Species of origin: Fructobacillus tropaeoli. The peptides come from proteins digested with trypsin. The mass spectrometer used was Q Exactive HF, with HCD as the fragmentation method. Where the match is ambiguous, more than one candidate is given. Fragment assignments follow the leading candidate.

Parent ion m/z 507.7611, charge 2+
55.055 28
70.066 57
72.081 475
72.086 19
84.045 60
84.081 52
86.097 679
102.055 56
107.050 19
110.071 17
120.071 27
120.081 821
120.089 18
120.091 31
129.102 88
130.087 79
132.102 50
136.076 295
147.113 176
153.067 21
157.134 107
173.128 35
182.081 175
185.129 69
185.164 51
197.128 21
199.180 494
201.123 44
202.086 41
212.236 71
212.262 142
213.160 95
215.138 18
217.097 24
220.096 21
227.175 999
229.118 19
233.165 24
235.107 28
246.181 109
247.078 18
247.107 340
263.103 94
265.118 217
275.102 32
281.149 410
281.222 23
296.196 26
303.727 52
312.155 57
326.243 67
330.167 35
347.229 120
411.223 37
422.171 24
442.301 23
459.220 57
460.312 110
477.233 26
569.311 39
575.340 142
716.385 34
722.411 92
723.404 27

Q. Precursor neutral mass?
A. (m/z − 1.00728) × 2 = 1013.508 Da.

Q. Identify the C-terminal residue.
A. Lysine (K).

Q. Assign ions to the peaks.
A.
y1: 147.113
y2: 246.181
y3: 347.229
y4: 460.312
y5: 575.340
y6: 722.411
y1-H2O: 129.102
y1-NH3: 130.087
y4-H2O: 442.301
b2-H2O: 275.102
b3-H2O: 422.171
a1: 102.055
a2: 265.118
int(TV-CO): 173.128
int(LT-H2O): 197.128
int(TV): 201.123
int(LT): 215.138
int(DL): 229.118
int(FD-CO): 235.107
int(FD): 263.103
int(DLT-H2O): 312.155
int(DLT): 330.167
int(FDLT): 477.233
V immonium: 72.081
E-H2O immonium: 84.045
K-NH3 immonium: 84.081
L/I immonium: 86.097
F immonium: 120.081
Y immonium: 136.076

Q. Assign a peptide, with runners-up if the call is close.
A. EYFDLTVK [0.99]

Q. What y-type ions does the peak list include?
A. y1, y2, y3, y4, y5 and y6.